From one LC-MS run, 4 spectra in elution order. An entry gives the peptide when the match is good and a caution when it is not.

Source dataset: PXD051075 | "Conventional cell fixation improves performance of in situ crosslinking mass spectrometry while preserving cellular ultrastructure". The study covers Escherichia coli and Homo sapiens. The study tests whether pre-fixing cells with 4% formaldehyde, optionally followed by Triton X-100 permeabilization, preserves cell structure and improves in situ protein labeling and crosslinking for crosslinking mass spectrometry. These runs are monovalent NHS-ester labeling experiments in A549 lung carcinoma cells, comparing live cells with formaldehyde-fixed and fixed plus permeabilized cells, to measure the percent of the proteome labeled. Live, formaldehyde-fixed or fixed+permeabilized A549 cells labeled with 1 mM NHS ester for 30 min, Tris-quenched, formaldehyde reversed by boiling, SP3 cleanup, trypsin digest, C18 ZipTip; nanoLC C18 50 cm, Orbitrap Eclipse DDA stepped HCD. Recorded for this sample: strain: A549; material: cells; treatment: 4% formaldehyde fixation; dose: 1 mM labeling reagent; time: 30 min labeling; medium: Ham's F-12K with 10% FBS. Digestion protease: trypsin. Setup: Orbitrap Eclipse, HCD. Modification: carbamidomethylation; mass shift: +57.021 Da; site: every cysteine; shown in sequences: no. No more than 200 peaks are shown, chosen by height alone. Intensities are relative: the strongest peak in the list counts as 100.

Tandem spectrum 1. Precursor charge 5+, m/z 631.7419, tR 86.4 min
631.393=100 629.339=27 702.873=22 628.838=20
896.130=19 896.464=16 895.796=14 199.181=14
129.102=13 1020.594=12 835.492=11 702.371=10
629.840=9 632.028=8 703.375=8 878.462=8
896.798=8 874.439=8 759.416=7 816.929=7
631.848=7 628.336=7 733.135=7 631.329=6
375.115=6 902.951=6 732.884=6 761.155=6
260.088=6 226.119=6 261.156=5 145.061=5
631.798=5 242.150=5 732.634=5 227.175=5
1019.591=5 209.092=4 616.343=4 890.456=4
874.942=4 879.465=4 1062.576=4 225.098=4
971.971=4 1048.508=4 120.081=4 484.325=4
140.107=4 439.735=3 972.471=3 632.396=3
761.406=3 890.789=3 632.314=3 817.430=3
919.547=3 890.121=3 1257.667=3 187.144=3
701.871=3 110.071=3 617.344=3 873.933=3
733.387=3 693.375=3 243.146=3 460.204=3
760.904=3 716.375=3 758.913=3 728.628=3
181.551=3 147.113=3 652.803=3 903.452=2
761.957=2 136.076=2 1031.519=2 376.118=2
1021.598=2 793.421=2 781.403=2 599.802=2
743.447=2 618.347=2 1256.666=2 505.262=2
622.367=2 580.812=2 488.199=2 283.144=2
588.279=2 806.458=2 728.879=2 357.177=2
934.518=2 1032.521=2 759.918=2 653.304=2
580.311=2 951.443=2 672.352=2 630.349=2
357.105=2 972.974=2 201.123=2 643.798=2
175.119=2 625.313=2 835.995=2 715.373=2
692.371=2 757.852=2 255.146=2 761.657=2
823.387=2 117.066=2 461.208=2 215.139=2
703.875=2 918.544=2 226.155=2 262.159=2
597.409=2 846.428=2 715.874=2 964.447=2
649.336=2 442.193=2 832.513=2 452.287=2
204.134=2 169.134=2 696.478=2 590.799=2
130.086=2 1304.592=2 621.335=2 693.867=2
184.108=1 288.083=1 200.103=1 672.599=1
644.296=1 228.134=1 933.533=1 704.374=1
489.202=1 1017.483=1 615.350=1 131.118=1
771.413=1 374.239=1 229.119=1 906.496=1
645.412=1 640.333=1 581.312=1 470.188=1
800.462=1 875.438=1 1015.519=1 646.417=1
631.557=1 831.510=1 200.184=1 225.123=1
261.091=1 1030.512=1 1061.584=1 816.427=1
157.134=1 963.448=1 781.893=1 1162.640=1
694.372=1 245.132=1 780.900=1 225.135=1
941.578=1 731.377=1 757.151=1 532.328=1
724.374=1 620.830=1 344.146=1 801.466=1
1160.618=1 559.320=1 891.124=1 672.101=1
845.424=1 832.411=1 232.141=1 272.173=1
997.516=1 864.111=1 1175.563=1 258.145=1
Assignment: LLNKPGLK(+56.03)YKPVTNQVECHPYLTQEK picked at isotope +1
P(correct): 0.15
Close rivals: LLNK(+56.03)PGLKYKPVTNQVECHPYLTQEK picked at isotope +1, probability 0.15; LLNKPGLKYK(+56.03)PVTNQVECHPYLTQEK picked at isotope +1, probability 0.10
Positional isomers that this scan does not fully resolve.
Peak labels (top candidate):
110.07: imm H
129.10: y1-H2O
130.09: y1-NH3
136.08: imm Y
147.11: y1
199.18: a2
200.18: a2 isotope
226.16: b4-H2O++
227.18: b2
258.15: y2-H2O
439.74: y7++
452.29: b4-NH3
505.26: y4
588.28: y9++
643.80: y10-H2O++
644.30: y10-H2O++ isotope
652.80: y10++
653.30: y10++ isotope
757.85: y12-NH3++
759.42: b19+++
781.40: y6
823.39: y13++
878.46: y7
879.47: y7 isotope
895.80: y22+++
896.13: y22+++ isotope
896.46: y22+++ 2nd isotope
896.80: y22+++ 3rd isotope
971.97: y16++
972.47: y16++ isotope
972.97: y16++ 2nd isotope
997.52: y8-H2O
1015.52: y8
1175.56: y9
1304.59: y10

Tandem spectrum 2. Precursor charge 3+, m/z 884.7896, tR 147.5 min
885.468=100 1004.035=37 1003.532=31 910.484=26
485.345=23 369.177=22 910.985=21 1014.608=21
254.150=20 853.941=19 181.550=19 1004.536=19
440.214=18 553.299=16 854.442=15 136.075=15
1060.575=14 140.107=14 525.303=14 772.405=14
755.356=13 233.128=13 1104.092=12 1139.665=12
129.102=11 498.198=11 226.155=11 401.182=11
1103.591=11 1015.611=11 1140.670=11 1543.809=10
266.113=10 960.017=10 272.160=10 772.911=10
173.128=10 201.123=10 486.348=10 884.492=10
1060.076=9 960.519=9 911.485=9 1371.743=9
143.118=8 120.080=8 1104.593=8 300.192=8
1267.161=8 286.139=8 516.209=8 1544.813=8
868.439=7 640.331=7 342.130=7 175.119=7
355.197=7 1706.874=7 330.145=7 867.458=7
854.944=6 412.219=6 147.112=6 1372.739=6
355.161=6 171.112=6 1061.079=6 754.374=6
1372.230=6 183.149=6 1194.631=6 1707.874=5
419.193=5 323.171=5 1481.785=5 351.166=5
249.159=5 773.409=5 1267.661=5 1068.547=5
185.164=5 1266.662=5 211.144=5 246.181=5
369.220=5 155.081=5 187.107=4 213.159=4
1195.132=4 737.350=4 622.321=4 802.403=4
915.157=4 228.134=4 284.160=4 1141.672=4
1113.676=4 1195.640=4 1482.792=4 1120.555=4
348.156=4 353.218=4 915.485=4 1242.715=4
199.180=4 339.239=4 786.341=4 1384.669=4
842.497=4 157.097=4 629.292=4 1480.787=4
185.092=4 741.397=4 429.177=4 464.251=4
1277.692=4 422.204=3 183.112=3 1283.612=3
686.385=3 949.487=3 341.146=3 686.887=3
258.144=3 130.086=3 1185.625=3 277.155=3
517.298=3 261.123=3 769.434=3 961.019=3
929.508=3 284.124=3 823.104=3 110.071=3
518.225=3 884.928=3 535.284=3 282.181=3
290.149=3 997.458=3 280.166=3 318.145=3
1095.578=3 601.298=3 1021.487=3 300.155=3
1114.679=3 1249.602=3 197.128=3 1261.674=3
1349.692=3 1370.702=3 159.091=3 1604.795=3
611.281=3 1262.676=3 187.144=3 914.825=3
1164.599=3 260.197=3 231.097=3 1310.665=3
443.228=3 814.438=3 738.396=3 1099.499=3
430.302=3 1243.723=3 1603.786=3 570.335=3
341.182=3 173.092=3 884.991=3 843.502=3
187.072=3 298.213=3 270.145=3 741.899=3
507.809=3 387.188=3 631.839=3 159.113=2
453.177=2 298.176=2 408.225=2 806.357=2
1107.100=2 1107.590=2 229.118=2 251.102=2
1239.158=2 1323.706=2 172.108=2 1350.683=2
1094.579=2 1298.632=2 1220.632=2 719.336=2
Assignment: EGPYSISVLYGDEEVPRSPFK(+56.03)VK
P(correct): 0.75
Peak labels:
120.08: imm F
129.10: y1-H2O
130.09: y1-NH3
136.08: imm Y
147.11: y1
187.07: b2
246.18: y2
266.11: b3-H2O
282.18: int. ISV-H2O
284.12: b3
300.19: int. ISV
318.15: int. GPY
330.15: int. PYS-H2O
348.16: int. PYS
429.18: b4-H2O
430.30: y3
507.81: y8++
516.21: b5-H2O
629.29: b6-H2O
686.39: y11++
686.89: y11++ isotope
769.43: int. PRSPFK(+56.03)
772.41: y13++
772.91: y13++ isotope
773.41: y13++ 2nd isotope
853.94: y14++
854.44: y14++ isotope
854.94: y14++ 2nd isotope
910.48: y15++
910.99: y15++ isotope
911.49: y15++ 2nd isotope
960.02: y16++
960.52: y16++ isotope
961.02: y16++ 2nd isotope
1003.53: y17++
1004.04: y17++ isotope
1004.54: y17++ 2nd isotope
1014.61: y8
1015.61: y8 isotope
1060.08: y18++
1060.58: y18++ isotope
1061.08: y18++ 2nd isotope
1094.58: y19-H2O++
1103.59: y19++
1104.09: y19++ isotope
1104.59: y19++ 2nd isotope
1113.68: y9
1114.68: y9 isotope
1242.72: y10
1243.72: y10 isotope
1543.81: y13
1544.81: y13 isotope
1706.87: y14
1707.87: y14 isotope

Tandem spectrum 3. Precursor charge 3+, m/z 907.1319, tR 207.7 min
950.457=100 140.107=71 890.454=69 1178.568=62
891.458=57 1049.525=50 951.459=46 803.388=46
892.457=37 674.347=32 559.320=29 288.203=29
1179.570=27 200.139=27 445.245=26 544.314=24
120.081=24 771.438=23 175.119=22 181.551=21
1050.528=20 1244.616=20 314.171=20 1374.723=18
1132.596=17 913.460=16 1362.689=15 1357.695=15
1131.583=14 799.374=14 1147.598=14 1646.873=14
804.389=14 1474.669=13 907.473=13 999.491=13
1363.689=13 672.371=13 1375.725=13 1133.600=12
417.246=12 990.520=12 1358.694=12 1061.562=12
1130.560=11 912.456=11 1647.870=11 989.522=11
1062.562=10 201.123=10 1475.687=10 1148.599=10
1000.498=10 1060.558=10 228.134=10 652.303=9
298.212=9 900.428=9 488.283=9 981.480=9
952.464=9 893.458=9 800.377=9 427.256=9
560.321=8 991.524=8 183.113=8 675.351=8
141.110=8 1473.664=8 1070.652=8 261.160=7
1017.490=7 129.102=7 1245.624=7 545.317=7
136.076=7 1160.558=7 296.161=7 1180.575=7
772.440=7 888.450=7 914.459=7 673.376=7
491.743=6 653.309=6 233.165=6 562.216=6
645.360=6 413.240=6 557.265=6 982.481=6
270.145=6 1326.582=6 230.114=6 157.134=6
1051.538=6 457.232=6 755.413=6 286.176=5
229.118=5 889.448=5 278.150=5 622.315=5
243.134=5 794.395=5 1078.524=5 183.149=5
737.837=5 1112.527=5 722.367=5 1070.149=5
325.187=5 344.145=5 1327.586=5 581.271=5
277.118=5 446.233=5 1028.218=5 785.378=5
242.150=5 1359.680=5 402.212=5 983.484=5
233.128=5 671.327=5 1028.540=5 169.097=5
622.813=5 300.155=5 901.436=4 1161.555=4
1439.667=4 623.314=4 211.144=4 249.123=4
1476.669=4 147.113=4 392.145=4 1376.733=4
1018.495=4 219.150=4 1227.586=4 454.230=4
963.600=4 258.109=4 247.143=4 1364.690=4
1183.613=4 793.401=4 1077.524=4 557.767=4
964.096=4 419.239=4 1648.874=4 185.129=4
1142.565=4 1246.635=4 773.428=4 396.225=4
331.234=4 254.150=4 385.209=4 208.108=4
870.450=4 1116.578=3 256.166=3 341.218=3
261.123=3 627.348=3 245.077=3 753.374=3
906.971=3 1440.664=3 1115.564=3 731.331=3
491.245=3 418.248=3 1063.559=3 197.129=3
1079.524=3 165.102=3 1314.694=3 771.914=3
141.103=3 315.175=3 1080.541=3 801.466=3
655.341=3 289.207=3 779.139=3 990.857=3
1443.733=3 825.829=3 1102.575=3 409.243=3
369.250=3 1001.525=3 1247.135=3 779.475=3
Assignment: NLPYK(+56.03)VTQDELK(+56.03)EVFEDAAEIR
P(correct): 0.90
Peak labels:
120.08: imm F
136.08: imm Y
175.12: y1
183.11: int. VT-H2O
183.15: int. LP-CO
200.14: a2
201.12: int. VT
211.14: int. LP
219.15: int. VF-CO
228.13: b2
229.12: int. EV
230.11: int. TQ
233.13: int. PY-CO
243.13: int. EL
245.08: int. DE
247.14: int. VF
249.12: int. FE-CO
258.11: int. DAA
261.12: int. PY
277.12: int. FE
286.18: int. K(+56.03)E-CO
288.20: y2
289.21: y2 isotope
296.16: int. K(+56.03)E-H2O
298.21: int. LK(+56.03)
314.17: int. K(+56.03)E
315.18: int. K(+56.03)E isotope
325.19: b3
385.21: int. AAEI
392.15: int. FED
409.24: int. ELK(+56.03)-H2O
413.24: int. K(+56.03)EV
417.25: y3
418.25: y3 isotope
427.26: int. ELK(+56.03)
445.25: int. PYK(+56.03)
488.28: y4
544.31: int. PYK(+56.03)V
545.32: int. PYK(+56.03)V isotope
559.32: y5
560.32: y5 isotope
581.27: y10-NH3++
645.36: int. PYK(+56.03)VT
655.34: b5-NH3
672.37: b5
673.38: b5 isotope
674.35: y6
675.35: y6 isotope
771.44: b6
772.44: b6 isotope
785.38: y7-H2O
794.40: y13-NH3++
803.39: y7
804.39: y7 isotope
950.46: y8
951.46: y8 isotope
952.46: y8 2nd isotope
1049.53: y9
1050.53: y9 isotope
1051.54: y9 2nd isotope
1115.56: b9
1160.56: y10-H2O
1161.56: y10-H2O isotope
1178.57: y10
1179.57: y10 isotope
1180.58: y10 2nd isotope
1227.59: b10-NH3
1244.62: b10
1245.62: b10 isotope
1246.64: b10 2nd isotope
1357.70: b11
1358.69: b11 isotope
1362.69: y11
1363.69: y11 isotope
1364.69: y11 2nd isotope

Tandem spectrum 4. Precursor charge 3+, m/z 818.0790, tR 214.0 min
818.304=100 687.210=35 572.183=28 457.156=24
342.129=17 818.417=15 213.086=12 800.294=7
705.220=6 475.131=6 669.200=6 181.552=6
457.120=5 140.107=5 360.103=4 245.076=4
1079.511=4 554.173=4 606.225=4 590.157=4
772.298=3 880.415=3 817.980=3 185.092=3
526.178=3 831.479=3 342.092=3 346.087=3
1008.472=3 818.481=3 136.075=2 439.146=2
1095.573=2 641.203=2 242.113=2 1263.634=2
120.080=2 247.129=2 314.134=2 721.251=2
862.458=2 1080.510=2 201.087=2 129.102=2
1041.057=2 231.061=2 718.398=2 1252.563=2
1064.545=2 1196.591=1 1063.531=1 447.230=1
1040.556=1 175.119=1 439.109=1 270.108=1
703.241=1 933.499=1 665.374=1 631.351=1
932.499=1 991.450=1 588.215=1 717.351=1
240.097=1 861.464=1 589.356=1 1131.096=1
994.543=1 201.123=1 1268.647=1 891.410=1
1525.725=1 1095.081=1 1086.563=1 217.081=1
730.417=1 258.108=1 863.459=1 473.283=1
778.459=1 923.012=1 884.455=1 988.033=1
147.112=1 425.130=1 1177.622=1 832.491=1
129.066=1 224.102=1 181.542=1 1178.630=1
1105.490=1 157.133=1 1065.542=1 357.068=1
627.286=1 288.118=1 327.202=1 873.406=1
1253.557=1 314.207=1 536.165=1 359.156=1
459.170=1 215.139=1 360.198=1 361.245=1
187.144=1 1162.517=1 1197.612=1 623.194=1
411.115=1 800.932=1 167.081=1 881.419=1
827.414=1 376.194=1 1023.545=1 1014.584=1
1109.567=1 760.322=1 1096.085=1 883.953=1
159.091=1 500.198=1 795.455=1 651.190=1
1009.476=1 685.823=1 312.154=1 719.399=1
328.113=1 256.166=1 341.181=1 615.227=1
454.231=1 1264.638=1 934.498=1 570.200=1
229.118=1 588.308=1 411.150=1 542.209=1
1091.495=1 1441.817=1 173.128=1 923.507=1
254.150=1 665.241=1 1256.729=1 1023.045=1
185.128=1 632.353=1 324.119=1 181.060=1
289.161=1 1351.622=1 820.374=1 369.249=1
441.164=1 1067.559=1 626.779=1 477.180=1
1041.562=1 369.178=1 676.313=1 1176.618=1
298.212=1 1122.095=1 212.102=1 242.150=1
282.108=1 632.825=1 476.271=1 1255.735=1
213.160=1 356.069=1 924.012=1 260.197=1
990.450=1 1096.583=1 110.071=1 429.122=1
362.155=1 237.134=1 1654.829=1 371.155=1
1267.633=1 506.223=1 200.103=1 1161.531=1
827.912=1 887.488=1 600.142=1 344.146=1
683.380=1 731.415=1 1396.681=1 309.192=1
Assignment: QELPFMATENIIMAMVK(+56.03)AGGSR picked at isotope +2
P(correct): 0.20
Close rivals: QELPFMATEN(+0.98)IIMAMVK(+56.03)AGGSR picked at isotope +1, probability 0.20
A deamidated peptide is hard to tell from a heavier isotope of the unmodified one.
Peak labels (top candidate):
120.08: imm F
175.12: y1
240.10: b2-H2O
258.11: b2
376.19: y4
447.23: y5
631.35: y6
632.35: y6 isotope
730.42: y7
731.42: y7 isotope
861.46: y8
932.50: y9
933.50: y9 isotope
934.50: y9 2nd isotope
1063.53: y10
1161.53: b10
1176.62: y11
1177.62: y11 isotope
1178.63: y11 2nd isotope